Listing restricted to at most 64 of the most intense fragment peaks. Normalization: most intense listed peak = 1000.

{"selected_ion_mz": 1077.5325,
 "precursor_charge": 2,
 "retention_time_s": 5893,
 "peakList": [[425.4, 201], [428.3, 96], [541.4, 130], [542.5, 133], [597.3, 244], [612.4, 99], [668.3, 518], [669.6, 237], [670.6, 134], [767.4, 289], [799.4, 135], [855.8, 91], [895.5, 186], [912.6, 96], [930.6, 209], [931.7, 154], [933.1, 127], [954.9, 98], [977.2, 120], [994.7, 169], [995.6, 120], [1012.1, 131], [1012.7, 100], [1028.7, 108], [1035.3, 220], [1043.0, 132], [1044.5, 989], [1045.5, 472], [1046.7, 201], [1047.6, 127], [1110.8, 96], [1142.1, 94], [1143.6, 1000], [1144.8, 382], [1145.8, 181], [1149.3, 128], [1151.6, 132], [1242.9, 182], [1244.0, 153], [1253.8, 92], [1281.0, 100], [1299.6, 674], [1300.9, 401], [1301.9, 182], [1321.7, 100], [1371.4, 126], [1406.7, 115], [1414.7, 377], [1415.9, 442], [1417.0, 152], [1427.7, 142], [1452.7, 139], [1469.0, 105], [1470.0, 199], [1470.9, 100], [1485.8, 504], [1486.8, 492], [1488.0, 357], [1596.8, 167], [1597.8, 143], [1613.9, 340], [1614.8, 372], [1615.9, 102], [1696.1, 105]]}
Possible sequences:
1. VIDNVQADGVVNYVAGDMFK - 0.99
Modifications: none
Formula: C95H148N24O31S
Precursor mass error: +1.9 ppm
Intensity explained: 47%
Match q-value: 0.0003
Residues whose order the peaks leave open: V1-V5, D17-K20
Marked peaks: 541.4: b5, 597.3: y5, 668.3: y6, 767.4: y7, 895.5: b9-17, 912.6: b9, 930.6: y8, 931.7: y8 iso1, 1044.5: y9, 1045.5: y9 iso1, 1143.6: y10, 1299.6: y12, 1414.7: y13, 1485.8: y14, 1596.8: b16-18 or y15-17, 1613.9: y15, 1614.8: b16, 1615.9: b16 iso1

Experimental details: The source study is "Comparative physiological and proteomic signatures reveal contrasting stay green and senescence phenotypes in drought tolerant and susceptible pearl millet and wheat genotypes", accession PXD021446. Organisms in this study: Triticum aestivum and [Pennisetum] glaucum subsp. monodii. SDS/phenol protein extraction, SDS-PAGE pre-fractionation, in-gel trypsin digestion; 1 µg peptides on EASY-Spray C18 50 cm column, 90 min gradient, nESI-MS/MS on LTQ Orbitrap Elite, top-20 CID data-dependent acquisition; NSAF label-free quantification. The sample: extract: total protein, SDS-PAGE pre-fractionated, in-gel tryptic digest. The sample was digested using trypsin. Fragment spectra were generated by CID and measured on LTQ Orbitrap Elite. Low-resolution MS/MS; allow 0.5 m/z on fragment masses.